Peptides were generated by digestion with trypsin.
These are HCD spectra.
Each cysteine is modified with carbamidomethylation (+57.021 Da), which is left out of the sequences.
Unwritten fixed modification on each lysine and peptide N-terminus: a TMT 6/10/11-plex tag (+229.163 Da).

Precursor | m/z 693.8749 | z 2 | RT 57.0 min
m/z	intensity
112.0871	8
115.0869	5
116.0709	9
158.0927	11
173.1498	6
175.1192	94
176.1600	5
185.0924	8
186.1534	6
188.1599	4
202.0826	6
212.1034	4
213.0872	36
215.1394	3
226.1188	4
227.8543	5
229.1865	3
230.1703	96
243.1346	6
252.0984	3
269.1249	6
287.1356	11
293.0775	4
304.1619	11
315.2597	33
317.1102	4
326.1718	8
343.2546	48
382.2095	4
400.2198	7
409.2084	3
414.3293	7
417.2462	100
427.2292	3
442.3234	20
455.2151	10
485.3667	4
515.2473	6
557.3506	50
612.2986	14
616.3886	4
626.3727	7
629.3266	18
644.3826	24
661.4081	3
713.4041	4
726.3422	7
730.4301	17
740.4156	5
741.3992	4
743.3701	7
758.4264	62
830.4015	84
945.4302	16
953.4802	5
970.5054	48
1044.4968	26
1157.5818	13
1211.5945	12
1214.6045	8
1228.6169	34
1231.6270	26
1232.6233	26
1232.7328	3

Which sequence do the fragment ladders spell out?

Precursor m/z 693.8749, charge 2+, neutral mass 1385.735 Da.

Start at 19.018 (water plus a proton) and follow the y series from the C-terminus:
y1 175.1192: +156.1014 = R
y2 304.1619: +129.0427 = E
y3 417.2462: +113.0843 = L/I
y5 629.3266: +212.0804 = a gap consistent with D + P
y6 743.3701: +114.0435 = N
y7 830.4015: +87.0314 = S
y8 945.4302: +115.0287 = D
y9 1044.4968: +99.0666 = V
The gap from the last y ion to the whole peptide (MH+) is 342.25, which corresponds to L/I with the terminal +229.16

b-ion series, N-terminus onward, starting at 1.007 (a proton):
b1 343.2546: +342.2473 = L/I with the terminal +229.16
b2 442.3234: +99.0688 = V
b3 557.3506: +115.0272 = D
b4 644.3826: +87.0320 = S
b5 758.4264: +114.0438 = N
b7 970.5054: +212.0790 = a gap consistent with D + P
From the last b ion to the whole peptide (MH+ - H2O): 398.23 = an unassigned stretch

From these steps alone: LVDSN(212.0790 Da)LER. L = Leu or Ile.

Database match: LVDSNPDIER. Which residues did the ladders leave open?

212.0790 Da is PD, whose residues add up to 212.080.
The whole peptide comes to 1385.735 Da, against 1385.735 measured.

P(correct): 99%
Ion assignments:
112.09  R-NH3 immonium
158.09  y(1)-NH3+
175.12  y(1)+
185.09  int(PD-CO)
202.08  int(SN)
212.10  int(NP)
213.09  int(PD)
215.14  int(IE-CO)
230.17  intact tag
243.13  int(IE)
287.14  y(2)-NH3+
304.16  y(2)+
315.26  a(1)+
317.11  int(DSN)
326.17  int(PDI)
343.25  b(1)+
400.22  y(3)-NH3+
414.33  a(2)+
417.25  y(3)+
442.32  b(2)+
455.22  int(PDIE)
515.25  y(4)-NH3+
557.35  b(3)+
612.30  y(5)-NH3+
616.39  a(4)+
626.37  b(4)-H2O+
629.33  y(5)+
644.38  b(4)+
726.34  y(6)-NH3+
730.43  a(5)+
740.42  b(5)-H2O+
741.40  b(5)-NH3+
743.37  y(6)+
758.43  b(5)+
830.40  y(7)+
945.43  y(8)+
953.48  b(7)-NH3+
970.51  b(7)+
1044.50  y(9)+